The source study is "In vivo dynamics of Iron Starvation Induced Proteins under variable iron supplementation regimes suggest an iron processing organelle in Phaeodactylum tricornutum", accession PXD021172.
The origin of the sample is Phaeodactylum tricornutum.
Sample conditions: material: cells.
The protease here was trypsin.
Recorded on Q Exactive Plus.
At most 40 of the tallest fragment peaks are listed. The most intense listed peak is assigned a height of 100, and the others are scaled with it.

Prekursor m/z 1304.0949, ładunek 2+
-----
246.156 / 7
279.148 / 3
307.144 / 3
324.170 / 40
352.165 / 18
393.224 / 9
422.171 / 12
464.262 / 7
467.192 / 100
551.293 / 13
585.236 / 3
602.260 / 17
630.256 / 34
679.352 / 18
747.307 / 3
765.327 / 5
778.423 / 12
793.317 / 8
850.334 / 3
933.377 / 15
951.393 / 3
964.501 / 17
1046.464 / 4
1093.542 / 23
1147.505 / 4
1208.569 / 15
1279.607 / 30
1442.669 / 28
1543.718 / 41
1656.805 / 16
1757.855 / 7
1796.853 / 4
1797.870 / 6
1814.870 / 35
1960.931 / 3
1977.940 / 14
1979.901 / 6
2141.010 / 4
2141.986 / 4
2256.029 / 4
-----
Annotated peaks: y2 246.156; y3 393.224; y4 464.262; y5 551.293; y6 679.352; y7 778.423; y8 964.501; y9 1093.542; y10 1208.569; y11 1279.607; y12 1442.669; y13 1543.718; y14 1656.805; y15 1757.855; y16 1814.870; y17 1977.940; y18 2141.010; y19 2256.029; b2 352.165; b3 467.192; b4 630.256; b5 793.317; b6 850.334; b7 951.393; y16-H2O 1796.853; b7-H2O 933.377; b8-H2O 1046.464; b9-H2O 1147.505; a2 324.170; a4 602.260; a5 765.327; y16-H2O M+1 1797.870
Possible sequences:
1. [+57.0215]-FFDYYGTLTYADEWVQSAFAR (prob. 0.65)